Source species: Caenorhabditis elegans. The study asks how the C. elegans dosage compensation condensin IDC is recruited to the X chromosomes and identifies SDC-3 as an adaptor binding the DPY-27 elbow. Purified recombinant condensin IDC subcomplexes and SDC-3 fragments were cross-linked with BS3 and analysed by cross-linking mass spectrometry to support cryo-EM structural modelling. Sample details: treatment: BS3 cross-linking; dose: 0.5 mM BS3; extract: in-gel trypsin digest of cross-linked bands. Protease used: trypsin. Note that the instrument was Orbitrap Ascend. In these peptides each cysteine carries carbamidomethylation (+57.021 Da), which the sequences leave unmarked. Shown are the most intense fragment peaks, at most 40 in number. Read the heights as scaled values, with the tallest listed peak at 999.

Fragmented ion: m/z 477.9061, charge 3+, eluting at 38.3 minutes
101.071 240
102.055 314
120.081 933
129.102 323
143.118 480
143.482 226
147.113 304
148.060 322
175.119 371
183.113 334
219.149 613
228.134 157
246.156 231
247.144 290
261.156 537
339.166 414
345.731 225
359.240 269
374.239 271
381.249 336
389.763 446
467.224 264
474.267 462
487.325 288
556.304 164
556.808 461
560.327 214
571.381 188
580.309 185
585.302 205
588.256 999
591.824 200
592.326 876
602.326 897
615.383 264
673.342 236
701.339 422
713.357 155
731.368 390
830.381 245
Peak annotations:
  175.119 y1
  246.156 y2
  359.240 y3
  474.267 y4
  602.326 y5
  731.368 y6
  588.256 b5
  701.339 b6
  830.381 b7
  585.302 y5-NH3
  713.357 y6-H2O
  673.342 a6
  101.071 Q immonium
  102.055 E immonium
Sequence: DRMGQLEQDIAR (confidence 0.99)
Formula: C57H98N20O21S; Error: +2.0 ppm; Explained intensity: 37%; Cleavages seen: 7 of 11; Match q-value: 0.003; Source protein: Chromosome condensation protein dpy-27 (dpy-27, P48996); Residues: 923-934; Protein's organism: Caenorhabditis elegans; Observed mass: 1430.696 Da; Residues whose order the peaks leave open: D1-Q5